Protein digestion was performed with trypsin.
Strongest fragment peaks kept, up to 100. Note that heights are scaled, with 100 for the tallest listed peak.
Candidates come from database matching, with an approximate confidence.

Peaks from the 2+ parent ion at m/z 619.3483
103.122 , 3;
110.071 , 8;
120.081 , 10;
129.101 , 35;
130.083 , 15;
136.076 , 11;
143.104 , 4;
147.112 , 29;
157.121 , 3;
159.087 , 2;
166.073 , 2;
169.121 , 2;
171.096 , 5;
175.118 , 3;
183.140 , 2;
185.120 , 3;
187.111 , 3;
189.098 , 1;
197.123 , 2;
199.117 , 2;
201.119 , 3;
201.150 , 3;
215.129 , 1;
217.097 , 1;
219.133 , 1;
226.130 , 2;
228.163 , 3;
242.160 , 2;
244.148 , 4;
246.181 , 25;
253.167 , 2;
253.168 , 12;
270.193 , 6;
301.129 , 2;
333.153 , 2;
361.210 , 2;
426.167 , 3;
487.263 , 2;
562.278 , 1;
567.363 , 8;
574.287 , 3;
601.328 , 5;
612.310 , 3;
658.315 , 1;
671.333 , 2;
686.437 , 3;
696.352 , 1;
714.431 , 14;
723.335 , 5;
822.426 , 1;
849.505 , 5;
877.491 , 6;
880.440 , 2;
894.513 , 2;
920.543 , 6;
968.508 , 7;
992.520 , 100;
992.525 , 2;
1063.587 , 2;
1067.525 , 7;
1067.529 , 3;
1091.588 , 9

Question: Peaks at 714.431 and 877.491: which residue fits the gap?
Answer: The difference is 163.060, which corresponds to tyrosine (Y), residue mass 163.063.

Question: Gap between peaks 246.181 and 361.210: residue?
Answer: A difference of 115.029 is observed; it matches aspartate (D), residue mass 115.027.

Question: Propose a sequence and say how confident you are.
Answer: IRPTVFYDVK
Confidence: secure, 99%

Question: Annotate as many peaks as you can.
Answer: 147.112 is y1; 246.181 is y2; 361.210 is y3; 968.508 is y8; 270.193 is b2; 567.363 is b5; 714.431 is b6; 877.491 is b7; 992.520 is b8; 1091.588 is b9; 129.101 is y1-H2O; 253.167 is b2-NH3; 686.437 is a6; 849.505 is a7; 426.167 is internal FYD; 723.335 is internal PTVFYD; 120.081 is F immonium; 136.076 is Y immonium

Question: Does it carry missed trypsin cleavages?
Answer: Count: 0.

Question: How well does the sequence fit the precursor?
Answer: Calculation gives m/z 619.3506, hence an error of -3.7 ppm.